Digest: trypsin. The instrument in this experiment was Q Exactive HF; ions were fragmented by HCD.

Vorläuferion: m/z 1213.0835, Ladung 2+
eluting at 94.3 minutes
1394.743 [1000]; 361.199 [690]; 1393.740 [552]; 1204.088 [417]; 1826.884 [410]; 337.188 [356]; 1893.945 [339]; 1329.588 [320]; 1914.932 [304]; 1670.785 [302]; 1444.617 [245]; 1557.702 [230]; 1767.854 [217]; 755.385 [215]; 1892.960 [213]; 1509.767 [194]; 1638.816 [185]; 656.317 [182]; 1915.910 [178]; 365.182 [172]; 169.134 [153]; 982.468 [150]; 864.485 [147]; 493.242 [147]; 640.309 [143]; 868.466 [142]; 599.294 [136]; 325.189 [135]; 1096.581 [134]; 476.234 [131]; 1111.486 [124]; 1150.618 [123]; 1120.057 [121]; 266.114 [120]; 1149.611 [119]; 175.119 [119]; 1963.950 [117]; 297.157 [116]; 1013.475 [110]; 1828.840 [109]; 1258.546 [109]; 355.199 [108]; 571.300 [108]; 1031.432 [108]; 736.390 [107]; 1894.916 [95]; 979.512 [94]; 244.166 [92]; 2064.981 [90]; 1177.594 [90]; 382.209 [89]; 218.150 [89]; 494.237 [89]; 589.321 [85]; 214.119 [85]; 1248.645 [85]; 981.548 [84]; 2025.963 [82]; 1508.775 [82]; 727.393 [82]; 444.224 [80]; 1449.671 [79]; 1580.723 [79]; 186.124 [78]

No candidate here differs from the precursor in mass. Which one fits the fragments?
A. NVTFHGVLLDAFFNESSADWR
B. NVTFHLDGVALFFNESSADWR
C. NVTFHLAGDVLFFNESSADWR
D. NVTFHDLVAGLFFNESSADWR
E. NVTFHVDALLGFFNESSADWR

Option A: NVTFHGVLLDAFFNESSADWR.

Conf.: almost certain, 99%
Fragment assignments:
y1 175.119
y2 361.199
y9 1111.486
y10 1258.546
y11 1329.588
y12 1444.617
y13 1557.702
y14 1670.785
y16 1826.884
y17 1963.950
y17++ 982.468
b2 214.119
b5 599.294
b6 656.317
b7 755.385
b8 868.466
b9 981.548
b10 1096.581
b19 2064.981
b3-H2O 297.157
b4-H2O 444.224
b11-H2O 1149.611
a2 186.124
a5 571.300
a7 727.393
prec-H2O++ 1204.088
b11-H2O 13C 1150.618